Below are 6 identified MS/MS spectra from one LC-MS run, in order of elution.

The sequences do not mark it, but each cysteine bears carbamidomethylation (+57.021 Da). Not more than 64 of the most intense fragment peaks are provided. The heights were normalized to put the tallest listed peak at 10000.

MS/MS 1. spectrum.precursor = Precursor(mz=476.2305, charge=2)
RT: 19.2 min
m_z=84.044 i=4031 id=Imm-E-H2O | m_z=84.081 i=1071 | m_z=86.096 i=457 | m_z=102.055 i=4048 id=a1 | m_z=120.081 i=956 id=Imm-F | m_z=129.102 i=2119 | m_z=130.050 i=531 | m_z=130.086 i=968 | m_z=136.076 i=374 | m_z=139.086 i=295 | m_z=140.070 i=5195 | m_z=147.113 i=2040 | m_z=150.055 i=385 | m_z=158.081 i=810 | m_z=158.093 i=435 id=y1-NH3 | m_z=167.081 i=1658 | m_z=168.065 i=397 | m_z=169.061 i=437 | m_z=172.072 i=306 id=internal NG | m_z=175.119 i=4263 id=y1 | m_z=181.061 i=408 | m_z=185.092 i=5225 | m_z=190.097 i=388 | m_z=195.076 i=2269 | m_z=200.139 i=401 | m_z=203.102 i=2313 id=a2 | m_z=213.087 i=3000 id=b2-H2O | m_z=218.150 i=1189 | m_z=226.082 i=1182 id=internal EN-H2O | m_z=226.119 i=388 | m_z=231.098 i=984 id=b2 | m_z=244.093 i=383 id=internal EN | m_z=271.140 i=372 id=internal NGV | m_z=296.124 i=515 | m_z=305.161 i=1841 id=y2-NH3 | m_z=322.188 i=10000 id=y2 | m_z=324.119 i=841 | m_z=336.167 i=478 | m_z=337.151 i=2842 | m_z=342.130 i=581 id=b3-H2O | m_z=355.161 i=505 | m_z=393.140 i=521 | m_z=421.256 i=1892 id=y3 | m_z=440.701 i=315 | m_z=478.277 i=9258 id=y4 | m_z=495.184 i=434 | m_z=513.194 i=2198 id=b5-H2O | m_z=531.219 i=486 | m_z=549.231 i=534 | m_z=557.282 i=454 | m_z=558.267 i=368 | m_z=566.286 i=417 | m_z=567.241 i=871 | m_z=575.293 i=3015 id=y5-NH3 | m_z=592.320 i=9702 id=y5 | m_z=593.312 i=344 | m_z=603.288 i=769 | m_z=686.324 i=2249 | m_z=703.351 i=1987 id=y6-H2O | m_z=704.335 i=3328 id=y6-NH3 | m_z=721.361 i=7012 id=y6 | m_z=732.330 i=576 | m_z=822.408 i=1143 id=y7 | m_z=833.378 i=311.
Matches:
- ETENGVFR	confident
Error: +0.7 ppm
Order not fixed by the main ion series: none

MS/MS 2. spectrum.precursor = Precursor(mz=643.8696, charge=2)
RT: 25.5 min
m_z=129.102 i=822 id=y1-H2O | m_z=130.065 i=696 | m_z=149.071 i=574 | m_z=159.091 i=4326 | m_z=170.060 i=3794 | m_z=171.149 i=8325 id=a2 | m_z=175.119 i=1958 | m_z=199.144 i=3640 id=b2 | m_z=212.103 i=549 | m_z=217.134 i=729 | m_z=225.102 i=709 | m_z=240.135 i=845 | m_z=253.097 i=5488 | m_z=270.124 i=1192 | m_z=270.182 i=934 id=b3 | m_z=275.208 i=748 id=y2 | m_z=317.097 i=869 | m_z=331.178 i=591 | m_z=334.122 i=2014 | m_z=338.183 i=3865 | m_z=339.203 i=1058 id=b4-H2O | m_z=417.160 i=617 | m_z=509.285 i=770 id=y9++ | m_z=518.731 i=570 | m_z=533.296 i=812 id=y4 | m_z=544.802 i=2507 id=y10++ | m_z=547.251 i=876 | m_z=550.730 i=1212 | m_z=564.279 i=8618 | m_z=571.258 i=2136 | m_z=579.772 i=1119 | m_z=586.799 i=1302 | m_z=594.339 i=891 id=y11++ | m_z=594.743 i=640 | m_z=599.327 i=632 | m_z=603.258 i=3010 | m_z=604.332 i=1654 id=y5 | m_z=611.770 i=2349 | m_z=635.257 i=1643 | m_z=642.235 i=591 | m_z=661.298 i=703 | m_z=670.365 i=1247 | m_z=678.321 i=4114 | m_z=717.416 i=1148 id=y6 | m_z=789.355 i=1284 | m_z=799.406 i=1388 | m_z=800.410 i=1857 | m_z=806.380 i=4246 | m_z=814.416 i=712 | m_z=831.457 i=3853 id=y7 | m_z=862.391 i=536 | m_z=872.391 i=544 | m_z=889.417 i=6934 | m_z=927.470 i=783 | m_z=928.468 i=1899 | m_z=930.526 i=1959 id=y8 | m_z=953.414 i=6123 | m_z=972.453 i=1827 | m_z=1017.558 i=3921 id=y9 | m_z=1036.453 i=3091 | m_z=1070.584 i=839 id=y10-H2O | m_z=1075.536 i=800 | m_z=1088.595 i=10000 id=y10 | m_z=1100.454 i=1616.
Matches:
- VVASVNLAEEKK	confident
Error: +0.4 ppm
Order not fixed by the main ion series: none
Probably co-isolated: WM[Oxidation]M[Oxidation]QNPEYR/2 at m/z 643.77, with 175.119 [y1] | 334.122 [b2] | 338.183 [y2] | 564.279 [y4] | 678.321 [y5] | 806.380 [y6] | 953.414 [y7] | 1100.454 [y8]

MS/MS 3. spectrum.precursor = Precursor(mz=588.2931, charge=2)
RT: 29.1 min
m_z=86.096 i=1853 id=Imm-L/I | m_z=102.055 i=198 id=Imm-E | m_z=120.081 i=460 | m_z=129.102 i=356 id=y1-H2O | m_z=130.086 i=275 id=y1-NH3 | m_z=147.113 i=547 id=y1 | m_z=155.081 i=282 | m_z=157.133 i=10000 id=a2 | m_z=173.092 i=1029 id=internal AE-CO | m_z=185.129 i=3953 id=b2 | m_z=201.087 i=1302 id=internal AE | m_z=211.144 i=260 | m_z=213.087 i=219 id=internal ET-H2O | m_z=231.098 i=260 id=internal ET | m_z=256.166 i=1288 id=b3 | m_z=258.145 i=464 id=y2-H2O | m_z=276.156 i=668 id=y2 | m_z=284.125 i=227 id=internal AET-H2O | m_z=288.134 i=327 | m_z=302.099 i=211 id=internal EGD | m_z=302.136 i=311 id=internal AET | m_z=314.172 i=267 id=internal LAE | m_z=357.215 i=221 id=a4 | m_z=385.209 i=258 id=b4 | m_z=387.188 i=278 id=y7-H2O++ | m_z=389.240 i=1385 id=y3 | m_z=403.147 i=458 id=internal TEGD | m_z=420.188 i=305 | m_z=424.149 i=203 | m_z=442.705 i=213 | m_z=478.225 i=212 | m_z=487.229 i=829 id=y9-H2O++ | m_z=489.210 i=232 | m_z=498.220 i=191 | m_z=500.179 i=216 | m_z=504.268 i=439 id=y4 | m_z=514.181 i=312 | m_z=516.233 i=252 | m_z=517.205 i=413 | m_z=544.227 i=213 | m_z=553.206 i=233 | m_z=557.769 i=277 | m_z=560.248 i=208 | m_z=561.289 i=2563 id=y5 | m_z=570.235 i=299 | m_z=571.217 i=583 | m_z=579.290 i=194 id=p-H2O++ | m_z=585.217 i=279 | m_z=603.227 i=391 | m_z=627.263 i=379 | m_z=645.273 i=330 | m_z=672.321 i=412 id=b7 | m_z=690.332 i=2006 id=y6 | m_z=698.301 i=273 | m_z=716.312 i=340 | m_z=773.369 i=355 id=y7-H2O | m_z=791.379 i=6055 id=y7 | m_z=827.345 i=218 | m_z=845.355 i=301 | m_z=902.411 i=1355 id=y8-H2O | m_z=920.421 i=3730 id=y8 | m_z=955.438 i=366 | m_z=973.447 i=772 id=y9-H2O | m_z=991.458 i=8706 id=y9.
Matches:
- ALAETEGDLEK	confident
Error: -0.1 ppm
Order not fixed by the main ion series: A1-L2

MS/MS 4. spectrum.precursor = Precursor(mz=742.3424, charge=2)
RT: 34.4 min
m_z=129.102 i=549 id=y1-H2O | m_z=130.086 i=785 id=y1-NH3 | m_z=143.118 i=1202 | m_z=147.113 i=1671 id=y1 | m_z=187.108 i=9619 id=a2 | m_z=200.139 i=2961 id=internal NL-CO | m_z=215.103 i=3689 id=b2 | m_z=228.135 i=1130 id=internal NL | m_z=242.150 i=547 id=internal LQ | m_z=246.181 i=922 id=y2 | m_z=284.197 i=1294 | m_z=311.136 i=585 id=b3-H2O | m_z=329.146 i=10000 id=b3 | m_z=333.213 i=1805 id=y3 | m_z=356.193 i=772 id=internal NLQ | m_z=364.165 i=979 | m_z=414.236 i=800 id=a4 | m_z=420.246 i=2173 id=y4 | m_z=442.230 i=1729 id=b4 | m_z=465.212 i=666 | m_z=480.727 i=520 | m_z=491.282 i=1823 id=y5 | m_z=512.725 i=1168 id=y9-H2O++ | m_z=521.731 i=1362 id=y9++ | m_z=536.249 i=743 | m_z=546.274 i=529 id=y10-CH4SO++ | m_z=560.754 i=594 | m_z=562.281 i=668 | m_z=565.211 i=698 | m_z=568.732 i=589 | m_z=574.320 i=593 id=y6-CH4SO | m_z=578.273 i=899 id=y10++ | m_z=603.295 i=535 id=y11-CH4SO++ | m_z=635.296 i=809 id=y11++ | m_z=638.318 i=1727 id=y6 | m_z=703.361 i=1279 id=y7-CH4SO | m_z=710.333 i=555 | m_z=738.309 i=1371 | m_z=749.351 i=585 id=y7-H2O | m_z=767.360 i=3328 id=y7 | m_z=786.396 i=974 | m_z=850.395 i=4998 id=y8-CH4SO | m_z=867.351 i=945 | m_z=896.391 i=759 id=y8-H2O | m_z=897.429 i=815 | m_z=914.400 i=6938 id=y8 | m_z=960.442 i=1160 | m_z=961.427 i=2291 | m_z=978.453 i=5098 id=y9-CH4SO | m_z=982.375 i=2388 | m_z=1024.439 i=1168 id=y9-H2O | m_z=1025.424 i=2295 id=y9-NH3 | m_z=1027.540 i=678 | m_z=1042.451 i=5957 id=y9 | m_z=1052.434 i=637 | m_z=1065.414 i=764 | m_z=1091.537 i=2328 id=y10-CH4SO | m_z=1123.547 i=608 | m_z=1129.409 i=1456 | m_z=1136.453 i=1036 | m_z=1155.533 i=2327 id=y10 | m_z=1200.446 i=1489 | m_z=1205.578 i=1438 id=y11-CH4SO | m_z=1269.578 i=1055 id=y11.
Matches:
- DVNLQM[Oxidation]EM[Oxidation]ASSVK	confident
Error: +0.5 ppm
Order not fixed by the main ion series: D1-V2

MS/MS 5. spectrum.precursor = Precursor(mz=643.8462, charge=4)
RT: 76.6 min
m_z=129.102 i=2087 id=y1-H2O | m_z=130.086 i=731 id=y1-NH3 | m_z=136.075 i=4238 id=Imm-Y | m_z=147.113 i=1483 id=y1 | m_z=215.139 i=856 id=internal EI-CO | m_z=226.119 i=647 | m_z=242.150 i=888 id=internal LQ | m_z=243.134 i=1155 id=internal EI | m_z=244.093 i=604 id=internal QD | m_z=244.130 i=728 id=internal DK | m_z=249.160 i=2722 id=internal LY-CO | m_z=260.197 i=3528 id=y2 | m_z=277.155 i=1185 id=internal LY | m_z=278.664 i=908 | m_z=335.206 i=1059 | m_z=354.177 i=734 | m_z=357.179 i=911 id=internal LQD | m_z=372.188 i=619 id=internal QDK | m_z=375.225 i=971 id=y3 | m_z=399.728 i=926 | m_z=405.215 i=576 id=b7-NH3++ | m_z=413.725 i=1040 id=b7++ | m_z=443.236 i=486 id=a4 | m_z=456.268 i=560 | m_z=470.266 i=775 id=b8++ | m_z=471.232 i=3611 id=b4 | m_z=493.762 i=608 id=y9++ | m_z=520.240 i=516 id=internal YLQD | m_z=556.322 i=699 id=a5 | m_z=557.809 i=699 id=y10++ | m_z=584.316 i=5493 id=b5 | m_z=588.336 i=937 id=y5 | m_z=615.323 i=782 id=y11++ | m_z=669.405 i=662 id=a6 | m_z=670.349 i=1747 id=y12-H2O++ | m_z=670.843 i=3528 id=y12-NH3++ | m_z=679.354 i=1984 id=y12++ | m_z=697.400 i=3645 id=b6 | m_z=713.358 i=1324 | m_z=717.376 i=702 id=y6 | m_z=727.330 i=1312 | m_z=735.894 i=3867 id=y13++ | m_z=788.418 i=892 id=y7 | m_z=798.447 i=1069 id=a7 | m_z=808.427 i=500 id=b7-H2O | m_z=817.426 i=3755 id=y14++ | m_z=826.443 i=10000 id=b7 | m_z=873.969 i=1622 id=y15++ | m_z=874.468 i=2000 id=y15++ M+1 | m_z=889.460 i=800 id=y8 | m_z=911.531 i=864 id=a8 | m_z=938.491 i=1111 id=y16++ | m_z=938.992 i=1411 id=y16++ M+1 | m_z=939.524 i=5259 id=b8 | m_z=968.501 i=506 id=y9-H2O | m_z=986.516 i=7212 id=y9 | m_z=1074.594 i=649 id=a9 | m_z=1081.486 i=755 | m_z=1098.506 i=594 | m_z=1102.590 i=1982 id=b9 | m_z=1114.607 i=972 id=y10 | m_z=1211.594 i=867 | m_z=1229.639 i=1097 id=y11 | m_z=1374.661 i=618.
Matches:
- GRQEILELYLQDKPTAENVDIK	confident
Error: +0.5 ppm
Order not fixed by the main ion series: G1-E4, N18-V19

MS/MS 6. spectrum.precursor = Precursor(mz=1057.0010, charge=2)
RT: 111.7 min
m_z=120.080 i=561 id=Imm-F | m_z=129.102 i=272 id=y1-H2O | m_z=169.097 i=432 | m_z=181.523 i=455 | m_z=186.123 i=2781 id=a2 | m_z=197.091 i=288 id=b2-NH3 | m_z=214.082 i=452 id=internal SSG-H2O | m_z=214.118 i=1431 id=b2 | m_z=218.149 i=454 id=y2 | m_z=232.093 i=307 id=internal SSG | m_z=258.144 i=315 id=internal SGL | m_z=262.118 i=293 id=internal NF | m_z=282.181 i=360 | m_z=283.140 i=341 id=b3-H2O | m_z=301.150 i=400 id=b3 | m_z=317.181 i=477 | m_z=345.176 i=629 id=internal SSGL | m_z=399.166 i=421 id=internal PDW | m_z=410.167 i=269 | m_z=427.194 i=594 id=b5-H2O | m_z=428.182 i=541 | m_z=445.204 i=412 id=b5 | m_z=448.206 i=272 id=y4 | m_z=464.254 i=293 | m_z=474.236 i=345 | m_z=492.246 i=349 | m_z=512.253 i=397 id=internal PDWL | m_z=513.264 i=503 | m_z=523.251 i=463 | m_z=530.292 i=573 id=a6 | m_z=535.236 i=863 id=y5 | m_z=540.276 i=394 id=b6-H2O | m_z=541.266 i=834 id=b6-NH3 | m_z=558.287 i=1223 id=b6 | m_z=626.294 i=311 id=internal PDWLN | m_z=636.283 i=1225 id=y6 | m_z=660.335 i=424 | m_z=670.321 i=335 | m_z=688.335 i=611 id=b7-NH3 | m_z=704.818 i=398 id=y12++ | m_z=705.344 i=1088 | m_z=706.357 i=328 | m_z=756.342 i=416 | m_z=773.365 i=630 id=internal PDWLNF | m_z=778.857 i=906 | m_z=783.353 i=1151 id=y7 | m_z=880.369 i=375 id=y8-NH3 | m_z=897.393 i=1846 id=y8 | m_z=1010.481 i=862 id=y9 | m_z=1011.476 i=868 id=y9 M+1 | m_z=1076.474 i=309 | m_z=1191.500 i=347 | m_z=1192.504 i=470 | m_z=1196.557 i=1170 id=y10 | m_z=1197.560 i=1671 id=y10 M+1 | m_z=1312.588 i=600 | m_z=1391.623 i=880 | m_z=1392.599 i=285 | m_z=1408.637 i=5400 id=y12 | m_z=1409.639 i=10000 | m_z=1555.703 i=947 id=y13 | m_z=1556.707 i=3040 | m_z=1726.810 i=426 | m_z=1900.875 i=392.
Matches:
- NVSSGLFPDWLNFTSDDAK	confident
Error: +3.5 ppm
Order not fixed by the main ion series: N1-V2, S4-G5, P8-D9, A18-K19

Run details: Sample origin: Lathyrus oleraceus. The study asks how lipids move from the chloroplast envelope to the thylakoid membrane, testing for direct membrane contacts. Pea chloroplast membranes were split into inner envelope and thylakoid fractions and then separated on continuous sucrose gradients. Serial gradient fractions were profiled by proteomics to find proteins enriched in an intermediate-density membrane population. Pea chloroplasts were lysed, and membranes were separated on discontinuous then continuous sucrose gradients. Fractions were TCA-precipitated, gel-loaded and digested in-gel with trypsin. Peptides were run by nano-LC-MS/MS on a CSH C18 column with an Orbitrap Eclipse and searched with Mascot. Experimental condition: material: chloroplast membrane fraction; extract: sucrose gradient membrane fraction, in-gel tryptic digest. Digestion: trypsin. The measurements were made on Orbitrap Eclipse.